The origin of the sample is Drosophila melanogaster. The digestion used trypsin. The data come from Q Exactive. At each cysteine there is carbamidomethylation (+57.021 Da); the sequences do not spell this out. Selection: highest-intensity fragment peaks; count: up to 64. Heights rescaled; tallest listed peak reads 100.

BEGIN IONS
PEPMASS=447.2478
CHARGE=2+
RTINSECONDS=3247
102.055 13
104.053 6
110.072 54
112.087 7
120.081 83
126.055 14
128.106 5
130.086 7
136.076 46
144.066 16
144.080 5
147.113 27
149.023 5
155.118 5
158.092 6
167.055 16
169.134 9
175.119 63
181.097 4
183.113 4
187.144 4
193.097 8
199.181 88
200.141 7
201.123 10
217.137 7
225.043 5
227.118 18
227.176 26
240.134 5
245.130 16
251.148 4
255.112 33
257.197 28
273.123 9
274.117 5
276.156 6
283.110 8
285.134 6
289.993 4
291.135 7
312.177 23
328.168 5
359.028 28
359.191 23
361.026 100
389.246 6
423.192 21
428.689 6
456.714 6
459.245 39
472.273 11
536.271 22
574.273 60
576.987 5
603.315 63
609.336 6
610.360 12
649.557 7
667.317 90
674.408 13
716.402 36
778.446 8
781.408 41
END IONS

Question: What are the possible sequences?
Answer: ILMLM[Oxidation]EK
Confidence: 90%

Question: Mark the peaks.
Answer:
- immonium E, 102.055
- immonium M, 104.053
- y1-NH3, 130.086
- y1, 147.113
- a2, 199.181
- b2, 227.176
- y2, 276.156
- y3-CH4SO, 359.191
- y3, 423.192
- y4, 536.271
- y5-CH4SO, 603.315
- y5, 667.317
- y6-CH4SO, 716.402

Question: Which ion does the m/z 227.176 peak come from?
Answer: Peak m/z 227.176 -> b2: the first 2 residues (IL), charge 1+.

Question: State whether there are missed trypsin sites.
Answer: Zero.

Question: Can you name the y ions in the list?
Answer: y1, y2, y3, y4 and y5.

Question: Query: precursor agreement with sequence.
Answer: The deviation from the calculated m/z of 447.2454 is +5.4 ppm.